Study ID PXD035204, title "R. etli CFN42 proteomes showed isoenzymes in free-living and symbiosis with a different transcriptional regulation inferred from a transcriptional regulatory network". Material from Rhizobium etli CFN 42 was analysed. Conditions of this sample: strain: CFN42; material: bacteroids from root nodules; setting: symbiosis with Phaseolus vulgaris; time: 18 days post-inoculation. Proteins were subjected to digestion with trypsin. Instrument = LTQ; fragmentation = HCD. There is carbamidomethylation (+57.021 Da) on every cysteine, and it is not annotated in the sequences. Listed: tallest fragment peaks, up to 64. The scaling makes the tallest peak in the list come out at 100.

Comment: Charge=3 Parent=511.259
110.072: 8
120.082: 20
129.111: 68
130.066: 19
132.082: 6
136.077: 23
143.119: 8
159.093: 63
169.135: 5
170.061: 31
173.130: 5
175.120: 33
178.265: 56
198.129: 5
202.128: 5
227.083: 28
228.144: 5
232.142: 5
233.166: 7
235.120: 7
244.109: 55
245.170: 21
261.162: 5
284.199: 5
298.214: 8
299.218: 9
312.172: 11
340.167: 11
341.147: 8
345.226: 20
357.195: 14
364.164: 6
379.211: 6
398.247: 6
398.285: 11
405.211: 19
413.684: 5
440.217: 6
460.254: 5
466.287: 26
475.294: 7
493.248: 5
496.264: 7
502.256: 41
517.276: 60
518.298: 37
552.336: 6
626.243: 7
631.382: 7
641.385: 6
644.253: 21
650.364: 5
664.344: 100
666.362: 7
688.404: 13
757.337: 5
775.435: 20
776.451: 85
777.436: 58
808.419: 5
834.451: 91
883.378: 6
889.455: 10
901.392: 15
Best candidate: HPMDYLSGILTER - firm, 99%
Monoisotopic mass: 1530.7501 Da; Intensity explained: 18%; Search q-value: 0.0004; Species: Rhizobium etli; Measured neutral mass: 1530.755 Da
Labelled peaks: 110.072: imm H; 136.077: imm Y; 175.120: y1; 235.120: b2; 405.211: y3; 413.684: b7-18^2+; 518.298: y4; 626.243: b5-18; 631.382: y5; 644.253: b5; 688.404: y6; 757.337: b6; 775.435: y7; 883.378: b8-18; 901.392: b8